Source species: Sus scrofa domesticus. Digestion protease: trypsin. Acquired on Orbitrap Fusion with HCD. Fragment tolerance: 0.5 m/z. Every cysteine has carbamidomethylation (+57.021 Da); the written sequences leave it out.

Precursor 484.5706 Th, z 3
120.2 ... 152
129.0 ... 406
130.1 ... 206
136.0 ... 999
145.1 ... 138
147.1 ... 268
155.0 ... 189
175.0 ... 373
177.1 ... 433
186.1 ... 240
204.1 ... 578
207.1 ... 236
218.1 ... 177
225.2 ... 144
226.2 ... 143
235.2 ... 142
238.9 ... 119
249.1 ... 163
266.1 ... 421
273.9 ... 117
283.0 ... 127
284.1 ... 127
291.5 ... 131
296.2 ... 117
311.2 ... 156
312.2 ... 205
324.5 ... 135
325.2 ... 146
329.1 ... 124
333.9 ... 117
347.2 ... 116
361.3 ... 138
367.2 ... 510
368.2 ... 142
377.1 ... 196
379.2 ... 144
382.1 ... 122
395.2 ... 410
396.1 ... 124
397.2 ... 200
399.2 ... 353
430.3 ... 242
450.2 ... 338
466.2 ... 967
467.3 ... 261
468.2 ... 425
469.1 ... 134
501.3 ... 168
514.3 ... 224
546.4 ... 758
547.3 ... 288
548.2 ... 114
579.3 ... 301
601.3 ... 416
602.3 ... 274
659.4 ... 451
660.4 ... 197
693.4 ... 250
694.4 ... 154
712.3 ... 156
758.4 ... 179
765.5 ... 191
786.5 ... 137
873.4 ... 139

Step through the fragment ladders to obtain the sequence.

The precursor m/z of 484.5706 at charge 3+ translates to a neutral mass of 1450.690 Da.

Start at 19.018 (water plus a proton) and follow the y series from the C-terminus:
y1 147.1: +128.1 = K/Q
y2 204.1: +57.0 = G
y3 367.2: +163.1 = Y
y4 514.3: +147.1 = F
y5 601.3: +87.0 = S
y7 786.5: +185.2 = maybe A + N, or G + K/Q; order not shown
y8 873.4: +86.9 = S
Mass difference, last y ion to MH+: 578.3 = an unread stretch

Reading from the N-terminal end, the b series starts at a proton (1.007):
b2 266.1: +265.1 = maybe H + K/Q; order not shown
b3 395.2: +129.1 = E
b4 466.2: +71.0 = A
b5 579.3: +113.1 = L/I

These singly charged ions give only part of the sequence: <265.1>EALS<185.2>SFYG(K/Q). I and L are not distinguished.

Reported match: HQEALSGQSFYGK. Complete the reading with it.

265.1 Da is HQ, whose residues add up to 265.117.
185.2 Da is GQ, whose residues add up to 185.080.
Peptide mass: 1450.684 Da (calculated).

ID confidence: 0.99
Peaks accounted for: y1 (147.1), y2 (204.1), y3 (367.2), y4 (514.3), y5 (601.3), y7 (786.5), y8 (873.4), b2 (266.1), b3 (395.2), b4 (466.2), b5 (579.3), b6^2 (333.9), y1-H2O (129.0), y2-H2O (186.1), y6-NH3 (712.3), b2-NH3 (249.1), b3-H2O (377.1), immonium F (120.2), immonium Y (136.0), y3 M+1 (368.2), b3 M+1 (396.1), b4 M+1 (467.3)